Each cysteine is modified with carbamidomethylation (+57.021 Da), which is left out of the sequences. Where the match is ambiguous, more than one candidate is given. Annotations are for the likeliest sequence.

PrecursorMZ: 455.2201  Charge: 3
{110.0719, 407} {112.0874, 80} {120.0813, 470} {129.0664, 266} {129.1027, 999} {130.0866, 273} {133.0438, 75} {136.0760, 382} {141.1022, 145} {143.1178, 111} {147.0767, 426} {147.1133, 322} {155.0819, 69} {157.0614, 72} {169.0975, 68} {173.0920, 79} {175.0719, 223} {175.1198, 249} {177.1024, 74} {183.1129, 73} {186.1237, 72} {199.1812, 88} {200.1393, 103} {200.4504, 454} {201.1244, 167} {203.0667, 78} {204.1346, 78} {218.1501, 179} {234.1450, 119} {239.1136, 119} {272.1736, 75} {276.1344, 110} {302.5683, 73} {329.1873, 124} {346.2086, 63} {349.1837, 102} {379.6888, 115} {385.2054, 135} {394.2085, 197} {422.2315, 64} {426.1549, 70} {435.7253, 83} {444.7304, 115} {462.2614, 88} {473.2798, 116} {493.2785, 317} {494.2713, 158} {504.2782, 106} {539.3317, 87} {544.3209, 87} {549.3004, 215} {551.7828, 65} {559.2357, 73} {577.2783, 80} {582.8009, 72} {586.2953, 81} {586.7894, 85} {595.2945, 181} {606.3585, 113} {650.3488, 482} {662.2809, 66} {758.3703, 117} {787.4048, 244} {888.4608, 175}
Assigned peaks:
175.1198	y1 +R
349.1837	y3 +SS
462.2614	y4 +I
549.3004	y5 +S
650.3488	y6 +T
787.4048	y7 +H
394.2085	y7²⁺
888.4608	y8 +T
444.7304	y8²⁺
494.2713	y9²⁺ +V
551.7828	y10²⁺ +D
595.2945	y11²⁺ +S
175.0719	b2 +SS
385.2054	y7-H2O²⁺
435.7253	y8-H2O²⁺
586.2953	y11-H2O²⁺
586.7894	y11-NH3²⁺
157.0614	b2-H2O
559.2357	b6-H2O
147.0767	a2
110.0719	immonium H
112.0874	immonium R-NH3
Top hit: SSSDVTHTSISSR (confident, 99%)
PTMs: none | Theoretical neutral mass: 1362.6375 Da | Backbone bonds with an ion: 10 of 12 | From protein: glycogenin glucosyltransferase (GEV33_004062, A0A8J6HH77) | Taxon: Tenebrio molitor | Observed mass: 1362.638 Da
Probable co-eluting peptide: AKKEEGDIFQAK, 3+, precursor 455.25. Ions: y1 147.1133, b2 200.1393, y2 218.1501, y3 346.2086, y4 493.2785, y5 606.3585, b7 758.3703

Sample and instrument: Origin (species): Tenebrio molitor. Recorded for this sample: material: ovary; time: 1 days post-eclosion. Digestion was done with trypsin. The spectra come from Q Exactive HF, and fragmentation was by HCD.